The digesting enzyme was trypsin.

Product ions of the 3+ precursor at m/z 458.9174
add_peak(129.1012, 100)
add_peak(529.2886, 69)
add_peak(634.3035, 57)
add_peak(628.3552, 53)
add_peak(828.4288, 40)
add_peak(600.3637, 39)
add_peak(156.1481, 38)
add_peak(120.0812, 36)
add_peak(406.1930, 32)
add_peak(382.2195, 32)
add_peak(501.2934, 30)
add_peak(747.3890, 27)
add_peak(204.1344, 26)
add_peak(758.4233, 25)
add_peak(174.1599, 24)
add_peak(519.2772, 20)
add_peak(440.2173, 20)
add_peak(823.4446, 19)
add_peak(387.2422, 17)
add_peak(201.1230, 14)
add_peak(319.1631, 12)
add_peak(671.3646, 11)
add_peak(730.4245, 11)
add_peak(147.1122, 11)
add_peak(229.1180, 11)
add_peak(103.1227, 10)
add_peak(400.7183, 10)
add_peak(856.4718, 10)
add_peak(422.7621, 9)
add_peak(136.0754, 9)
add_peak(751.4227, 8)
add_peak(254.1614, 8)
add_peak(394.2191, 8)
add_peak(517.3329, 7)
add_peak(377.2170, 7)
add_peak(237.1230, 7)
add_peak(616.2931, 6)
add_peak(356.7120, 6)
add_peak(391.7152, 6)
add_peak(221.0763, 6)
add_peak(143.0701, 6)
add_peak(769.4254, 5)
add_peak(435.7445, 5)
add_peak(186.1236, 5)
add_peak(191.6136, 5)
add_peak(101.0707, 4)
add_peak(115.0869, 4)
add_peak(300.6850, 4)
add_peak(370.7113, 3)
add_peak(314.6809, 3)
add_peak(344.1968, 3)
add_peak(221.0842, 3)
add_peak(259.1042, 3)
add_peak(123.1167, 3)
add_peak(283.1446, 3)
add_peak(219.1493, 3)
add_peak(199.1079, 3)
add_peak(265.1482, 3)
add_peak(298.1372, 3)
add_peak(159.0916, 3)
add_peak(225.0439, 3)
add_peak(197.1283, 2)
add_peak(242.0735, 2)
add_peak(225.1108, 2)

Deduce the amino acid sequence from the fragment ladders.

The precursor ion (m/z 458.9174, charge 3+) has a neutral mass of 1373.730 Da.

The y series goes from the C-terminus, and its starting value is water plus a proton (19.018):
y1 147.1122: +128.0944 = K
y2 204.1344: +57.0222 = G
y3 319.1631: +115.0287 = D
y4 406.1930: +87.0299 = S
y5 519.2772: +113.0842 = L/I
y6 634.3035: +115.0263 = D
y7 747.3890: +113.0855 = L/I
From the final y ion to the whole peptide (MH+): 627.35 = an unresolved gap

b ladder as read from the N-terminus, with a proton (1.007) as the base:
b2 254.1614: +253.1541 = a gap, perhaps P + R
b3 382.2195: +128.0581 = Q
b4 529.2886: +147.0691 = F
b5 628.3552: +99.0666 = V
b7 856.4718: +228.1166 = a gap, perhaps D + L/I, or E + V

These steps get as far as (253.1541 Da)QFVLDLSDGK, leaving the gaps open. I and L are not distinguished.

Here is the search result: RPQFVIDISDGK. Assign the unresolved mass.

RP weighs 253.154, for the gap of 253.1541.
Calculated mass 1373.730 Da; observed 1373.730 Da.

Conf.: 0.99
Identified fragments:
m/z 101.0707: imm. Q
m/z 120.0812: imm. F
m/z 129.1012: y_1-H2O
m/z 147.1122: y_1
m/z 186.1236: y_2-H2O
m/z 191.6136: b_3++
m/z 201.1230: int IS
m/z 204.1344: y_2
m/z 229.1180: int ID
m/z 254.1614: b_2
m/z 265.1482: b_4++
m/z 314.6809: b_5++
m/z 319.1631: y_3
m/z 382.2195: b_3
m/z 406.1930: y_4
m/z 501.2934: a_4
m/z 519.2772: y_5
m/z 529.2886: b_4
m/z 600.3637: a_5
m/z 616.2931: y_6-H2O
m/z 628.3552: b_5
m/z 634.3035: y_6
m/z 747.3890: y_7
m/z 856.4718: b_7